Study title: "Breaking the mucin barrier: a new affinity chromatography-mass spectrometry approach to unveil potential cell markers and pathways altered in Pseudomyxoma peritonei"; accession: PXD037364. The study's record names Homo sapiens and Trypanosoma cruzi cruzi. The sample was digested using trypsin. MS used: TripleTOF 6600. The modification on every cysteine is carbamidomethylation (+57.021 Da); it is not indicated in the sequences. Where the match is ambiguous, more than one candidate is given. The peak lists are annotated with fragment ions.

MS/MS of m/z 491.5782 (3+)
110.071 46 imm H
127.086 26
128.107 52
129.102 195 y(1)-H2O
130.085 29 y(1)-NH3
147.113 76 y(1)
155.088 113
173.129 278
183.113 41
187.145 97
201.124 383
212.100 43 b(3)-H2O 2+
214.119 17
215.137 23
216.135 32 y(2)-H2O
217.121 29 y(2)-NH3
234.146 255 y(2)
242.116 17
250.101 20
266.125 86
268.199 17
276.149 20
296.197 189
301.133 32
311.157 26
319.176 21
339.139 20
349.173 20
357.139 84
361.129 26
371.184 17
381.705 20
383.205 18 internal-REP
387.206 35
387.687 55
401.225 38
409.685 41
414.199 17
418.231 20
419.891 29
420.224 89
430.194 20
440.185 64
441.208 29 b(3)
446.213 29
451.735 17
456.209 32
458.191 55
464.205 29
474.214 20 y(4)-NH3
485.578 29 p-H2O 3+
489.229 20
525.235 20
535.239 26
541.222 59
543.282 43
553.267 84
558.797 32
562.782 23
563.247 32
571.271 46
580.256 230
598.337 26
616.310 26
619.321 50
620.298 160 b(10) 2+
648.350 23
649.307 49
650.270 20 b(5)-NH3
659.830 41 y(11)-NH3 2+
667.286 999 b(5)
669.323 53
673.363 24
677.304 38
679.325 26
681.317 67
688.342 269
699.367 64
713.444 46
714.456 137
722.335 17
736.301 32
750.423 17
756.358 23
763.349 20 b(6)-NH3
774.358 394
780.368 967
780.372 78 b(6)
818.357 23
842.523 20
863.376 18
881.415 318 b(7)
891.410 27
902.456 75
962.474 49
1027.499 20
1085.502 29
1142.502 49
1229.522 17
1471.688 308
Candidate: HM[Oxidation]REPLTTEQSK
How sure: possible